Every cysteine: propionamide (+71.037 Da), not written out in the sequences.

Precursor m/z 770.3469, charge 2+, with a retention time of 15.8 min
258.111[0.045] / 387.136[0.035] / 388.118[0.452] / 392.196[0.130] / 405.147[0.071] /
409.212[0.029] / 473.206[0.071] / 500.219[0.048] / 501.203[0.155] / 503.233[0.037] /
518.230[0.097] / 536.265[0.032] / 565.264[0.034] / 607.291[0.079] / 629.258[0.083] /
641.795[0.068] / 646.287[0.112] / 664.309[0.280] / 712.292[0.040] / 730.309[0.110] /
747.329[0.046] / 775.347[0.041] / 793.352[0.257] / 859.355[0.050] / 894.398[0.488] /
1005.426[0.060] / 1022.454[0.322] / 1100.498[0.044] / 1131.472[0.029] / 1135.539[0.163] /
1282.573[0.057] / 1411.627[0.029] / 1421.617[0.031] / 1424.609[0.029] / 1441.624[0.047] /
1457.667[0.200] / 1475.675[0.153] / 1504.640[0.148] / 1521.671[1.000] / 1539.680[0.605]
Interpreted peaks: y3 = 392.196; y5 = 607.291; y6 = 664.309; y7 = 793.352; y8 = 894.398; y9 = 1022.454; y10 = 1135.539; y11 = 1282.573; y11++ = 641.795; y12 = 1411.627; b2 = 258.111; b3 = 405.147; b4 = 518.230; b5 = 646.287; b6 = 747.329; y4-NH3 = 503.233; y7-H2O = 775.347; y9-NH3 = 1005.426; b3-H2O = 387.136; b3-NH3 = 388.118; b4-H2O = 500.219; b4-NH3 = 501.203; b5-NH3 = 629.258; b6-NH3 = 730.309; b7-NH3 = 859.355; b10-NH3 = 1131.472; precursor = 1539.680
Putative peptide: QEM[Oxidation]LQTEGSQCAK 0.99
PTMs: oxidation on M3 | Theoretical neutral mass: 1538.6705 Da | Precursor error: +5.7 ppm | Share of listed intensity explained: 68% | Backbone bonds with an ion: 9 of 12 | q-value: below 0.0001 | Source protein: V-type proton ATPase subunit H (ATP6V1H, Q9UI12) | Species: Homo sapiens | Neutral mass: 1538.679 Da

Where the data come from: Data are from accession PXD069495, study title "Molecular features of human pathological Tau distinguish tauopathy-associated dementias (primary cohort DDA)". Species: Homo sapiens. Sample conditions: material: cerebral cortex; clinical group: chronic traumatic encephalopathy; extract: sarkosyl-insoluble fraction. Proteins were subjected to digestion with trypsin. Measured on timsTOF Pro.